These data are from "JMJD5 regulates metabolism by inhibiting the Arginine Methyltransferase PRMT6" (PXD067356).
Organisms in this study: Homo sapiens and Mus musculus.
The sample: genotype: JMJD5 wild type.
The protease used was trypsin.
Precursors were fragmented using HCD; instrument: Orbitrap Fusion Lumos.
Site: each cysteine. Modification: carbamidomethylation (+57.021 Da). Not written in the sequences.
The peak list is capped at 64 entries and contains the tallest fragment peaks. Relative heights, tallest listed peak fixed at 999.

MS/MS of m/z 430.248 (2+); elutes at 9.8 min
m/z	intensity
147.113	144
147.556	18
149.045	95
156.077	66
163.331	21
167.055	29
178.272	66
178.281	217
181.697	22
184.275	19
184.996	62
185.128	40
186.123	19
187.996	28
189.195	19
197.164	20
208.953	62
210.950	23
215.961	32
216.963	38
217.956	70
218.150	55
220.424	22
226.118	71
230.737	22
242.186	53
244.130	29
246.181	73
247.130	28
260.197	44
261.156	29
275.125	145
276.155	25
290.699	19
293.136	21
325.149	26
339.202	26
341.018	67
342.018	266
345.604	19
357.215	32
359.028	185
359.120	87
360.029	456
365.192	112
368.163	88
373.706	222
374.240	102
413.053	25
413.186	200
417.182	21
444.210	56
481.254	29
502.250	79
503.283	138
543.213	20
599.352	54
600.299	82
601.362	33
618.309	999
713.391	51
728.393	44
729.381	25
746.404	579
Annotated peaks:
- y1, 147.113
- b2, 242.186
- int. KD, 244.130
- y2, 260.197
- b3-H2O, 339.202
- b3, 357.215
- int. DEGG, 359.120
- y7-NH3 2+, 365.192
- y7 2+, 373.706
- y4, 374.240
- y5, 503.283
- b6, 600.299
- y6, 618.309
- y7-H2O, 728.393
- y7-NH3, 729.381
- y7, 746.404
Sequence: IKDEGGLK
Chance of being right: 99%
Calculated mass: 858.4811 Da | Cleavages seen: 6 of 7